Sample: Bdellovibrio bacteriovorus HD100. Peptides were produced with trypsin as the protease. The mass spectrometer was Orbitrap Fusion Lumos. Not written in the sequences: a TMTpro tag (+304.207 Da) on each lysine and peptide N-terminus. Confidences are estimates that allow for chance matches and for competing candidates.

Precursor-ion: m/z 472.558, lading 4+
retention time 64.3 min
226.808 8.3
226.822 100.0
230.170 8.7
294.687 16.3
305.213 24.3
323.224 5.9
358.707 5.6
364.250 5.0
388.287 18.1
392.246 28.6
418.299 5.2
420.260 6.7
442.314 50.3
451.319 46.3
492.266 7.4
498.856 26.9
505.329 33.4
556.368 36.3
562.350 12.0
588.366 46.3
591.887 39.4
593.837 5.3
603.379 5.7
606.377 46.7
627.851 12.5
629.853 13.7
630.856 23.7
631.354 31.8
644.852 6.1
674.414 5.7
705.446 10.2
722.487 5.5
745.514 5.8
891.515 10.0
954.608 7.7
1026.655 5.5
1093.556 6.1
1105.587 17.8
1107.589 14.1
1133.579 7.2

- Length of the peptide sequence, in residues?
  9 amino acid residues.

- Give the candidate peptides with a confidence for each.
  SITVADLKK (prob. 0.99)

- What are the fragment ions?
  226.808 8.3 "unknown"
226.822 100.0 "unknown"
230.170 8.7 "unknown"
294.687 16.3 "unknown"
305.213 24.3 "whole tag"
323.224 5.9 "unknown"
358.707 5.6 "unknown"
364.250 5.0 "a1"
388.287 18.1 "unknown"
392.246 28.6 "b1"
418.299 5.2 "unknown"
420.260 6.7 "unknown"
442.314 50.3 "y2^2"
451.319 46.3 "y1"
492.266 7.4 "unknown"
498.856 26.9 "y3^2"
505.329 33.4 "b2"
556.368 36.3 "y4^2"
562.350 12.0 "unknown"
588.366 46.3 "b3-H2O"
591.887 39.4 "y5^2"
593.837 5.3 "unknown"
603.379 5.7 "unknown"
606.377 46.7 "b3"
627.851 12.5 "unknown"
629.853 13.7 "unknown"
630.856 23.7 "unknown"
631.354 31.8 "unknown"
644.852 6.1 "unknown"
674.414 5.7 "unknown"
705.446 10.2 "b4"
722.487 5.5 "unknown"
745.514 5.8 "unknown"
891.515 10.0 "b6"
954.608 7.7 "unknown"
1026.655 5.5 "unknown"
1093.556 6.1 "unknown"
1105.587 17.8 "unknown"
1107.589 14.1 "unknown"
1133.579 7.2 "unknown"

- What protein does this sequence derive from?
  Phosphate-binding protein (pstS, Q6MMH3), residues 120 to 128.